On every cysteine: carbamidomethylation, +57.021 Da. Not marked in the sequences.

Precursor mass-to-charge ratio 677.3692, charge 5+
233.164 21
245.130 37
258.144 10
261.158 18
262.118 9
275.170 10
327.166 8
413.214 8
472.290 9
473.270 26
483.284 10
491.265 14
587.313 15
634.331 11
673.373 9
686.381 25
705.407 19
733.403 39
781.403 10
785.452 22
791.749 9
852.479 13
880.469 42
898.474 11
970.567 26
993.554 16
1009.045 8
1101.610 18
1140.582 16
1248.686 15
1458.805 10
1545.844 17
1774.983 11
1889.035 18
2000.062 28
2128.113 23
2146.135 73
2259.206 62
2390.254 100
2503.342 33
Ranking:
#1 FNKPFVFLMIEQNTKSPLFMGKVVNPTQK [secure]
Modifications: none | Share of listed intensity explained: 92% | Bond coverage: 20 of 28 | Source protein: Alpha-1-antitrypsin (SERPINA1, P01009) | Taxon: Homo sapiens | Observed mass: 3381.810 Da
Assignments: 233.164 (int. FL-CO); 245.130 (int. PF); 258.144 (y(2)-NH3); 261.158 (int. FL); 262.118 (b(2)); 275.170 (y(2)); 327.166 (int. PTQ); 472.290 (int. KPFV); 473.270 (y(4)); 491.265 (int. PFVF); 587.313 (y(5)); 634.331 (b(5)); 686.381 (y(6)); 705.407 (a(6)); 733.403 (b(6)); 785.452 (y(7)); 852.479 (a(7)); 880.469 (b(7)); 970.567 (y(9)); 993.554 (b(8)); 1009.045 (y(18)++); 1101.610 (y(10)); 1248.686 (y(11)); 1458.805 (y(13)); 1545.844 (y(14)); 1774.983 (y(16)); 1889.035 (y(17)); 2000.062 (y(18)-NH3); 2128.113 (y(19)-H2O); 2146.135 (y(19)); 2259.206 (y(20)); 2390.254 (y(21)); 2503.342 (y(22))

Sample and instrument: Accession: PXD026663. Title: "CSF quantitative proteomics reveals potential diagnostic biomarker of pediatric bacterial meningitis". Sample species: Homo sapiens. Experimental condition: material: cerebrospinal fluid. The digest was prepared with trypsin. Measurements were performed with Q Exactive as the instrument. Fragment m/z values are singly charged equivalents where a charge could be assigned, and as recorded otherwise.